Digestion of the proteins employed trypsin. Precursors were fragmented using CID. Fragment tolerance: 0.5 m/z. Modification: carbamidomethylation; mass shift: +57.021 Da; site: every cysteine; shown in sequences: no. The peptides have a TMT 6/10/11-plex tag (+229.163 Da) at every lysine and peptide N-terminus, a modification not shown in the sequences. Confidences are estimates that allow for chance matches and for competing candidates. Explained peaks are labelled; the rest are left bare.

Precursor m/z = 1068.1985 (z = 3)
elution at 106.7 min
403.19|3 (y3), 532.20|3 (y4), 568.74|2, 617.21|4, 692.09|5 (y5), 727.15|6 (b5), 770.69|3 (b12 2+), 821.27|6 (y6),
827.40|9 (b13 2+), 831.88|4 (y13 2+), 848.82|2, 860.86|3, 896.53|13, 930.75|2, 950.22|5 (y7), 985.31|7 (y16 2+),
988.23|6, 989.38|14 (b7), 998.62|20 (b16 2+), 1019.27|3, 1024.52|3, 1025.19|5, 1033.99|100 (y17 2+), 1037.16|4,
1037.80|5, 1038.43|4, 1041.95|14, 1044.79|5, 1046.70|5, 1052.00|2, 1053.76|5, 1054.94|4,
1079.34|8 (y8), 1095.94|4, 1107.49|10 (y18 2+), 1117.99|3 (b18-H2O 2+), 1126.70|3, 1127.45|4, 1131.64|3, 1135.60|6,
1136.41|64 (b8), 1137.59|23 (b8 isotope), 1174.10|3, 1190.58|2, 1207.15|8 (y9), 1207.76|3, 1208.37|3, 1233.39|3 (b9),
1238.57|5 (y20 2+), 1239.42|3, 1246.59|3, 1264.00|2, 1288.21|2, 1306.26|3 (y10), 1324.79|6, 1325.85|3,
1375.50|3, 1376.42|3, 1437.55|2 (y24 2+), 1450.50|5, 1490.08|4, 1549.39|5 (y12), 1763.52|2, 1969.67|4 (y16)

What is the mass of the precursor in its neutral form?
It is 3201.574 Da, since (m/z − 1.00728) × 3 gives that value.

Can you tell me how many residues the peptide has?
Length: 25 residues.

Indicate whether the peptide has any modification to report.
The answer is no.

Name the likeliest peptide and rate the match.
1. VPTTVFDFPPPLLDQVQEEECEVER - 99%